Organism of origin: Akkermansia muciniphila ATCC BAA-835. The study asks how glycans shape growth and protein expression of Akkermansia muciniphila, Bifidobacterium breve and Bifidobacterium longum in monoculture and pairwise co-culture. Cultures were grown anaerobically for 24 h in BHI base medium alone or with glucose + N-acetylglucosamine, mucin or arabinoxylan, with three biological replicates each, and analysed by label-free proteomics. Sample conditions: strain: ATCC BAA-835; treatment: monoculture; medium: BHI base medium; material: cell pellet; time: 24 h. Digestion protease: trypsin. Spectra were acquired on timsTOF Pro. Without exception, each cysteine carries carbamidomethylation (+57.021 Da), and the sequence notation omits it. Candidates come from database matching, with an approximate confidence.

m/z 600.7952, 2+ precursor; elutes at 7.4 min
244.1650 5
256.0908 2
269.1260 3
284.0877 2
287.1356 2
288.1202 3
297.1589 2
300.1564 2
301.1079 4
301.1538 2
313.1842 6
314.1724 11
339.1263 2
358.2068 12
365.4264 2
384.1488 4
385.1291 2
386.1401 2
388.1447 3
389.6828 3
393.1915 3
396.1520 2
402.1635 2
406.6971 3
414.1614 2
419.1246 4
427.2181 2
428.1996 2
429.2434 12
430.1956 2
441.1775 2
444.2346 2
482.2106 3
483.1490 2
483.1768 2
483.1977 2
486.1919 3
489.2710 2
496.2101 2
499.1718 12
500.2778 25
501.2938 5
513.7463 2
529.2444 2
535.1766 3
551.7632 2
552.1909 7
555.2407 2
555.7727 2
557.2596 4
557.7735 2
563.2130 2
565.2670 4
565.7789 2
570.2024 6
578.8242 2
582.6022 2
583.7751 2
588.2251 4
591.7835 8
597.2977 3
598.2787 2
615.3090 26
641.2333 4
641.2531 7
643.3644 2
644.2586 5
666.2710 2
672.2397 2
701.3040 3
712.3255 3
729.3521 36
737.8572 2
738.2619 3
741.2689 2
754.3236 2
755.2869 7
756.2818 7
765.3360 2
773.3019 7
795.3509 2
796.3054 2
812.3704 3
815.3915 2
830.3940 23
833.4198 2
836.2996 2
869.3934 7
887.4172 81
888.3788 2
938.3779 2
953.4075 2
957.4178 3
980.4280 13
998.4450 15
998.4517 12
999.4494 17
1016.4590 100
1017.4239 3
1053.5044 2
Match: AIEGTNDAANPK
ID confidence: almost certain
PTMs: none | Mass error: -2.0 ppm | Bond coverage: 10 of 11 | From protein: Outer membrane autotransporter barrel domain protein (Amuc_0687, B2UPY9) | Residues: 132-143 | Species: Akkermansia muciniphila | Order taken from the database: P11-K12
Assigned peaks: 1016.4590 -> y10, 887.4172 -> y9, 729.3521 -> y7, 615.3090 -> y6, 500.2778 -> y5, 830.3940 -> y8, 999.4494 -> y10-NH3, 429.2434 -> y4, 358.2068 -> y3, 998.4517 -> y10-H2O, 314.1724 -> b3, 591.7835 -> parent-H2O^2+, 869.3934 -> y9-H2O, 244.1650 -> y2, 565.2670 -> y11^2+, 406.6971 -> y8-H2O^2+, 701.3040 -> b7, 957.4178 -> b10, 288.1202 -> int. EGT, 712.3255 -> y7-NH3, 812.3704 -> y8-H2O, 388.1447 -> int. GTND, 597.2977 -> y6-H2O, 754.3236 -> b8-H2O, 300.1564 -> int. IEG, 598.2787 -> y6-NH3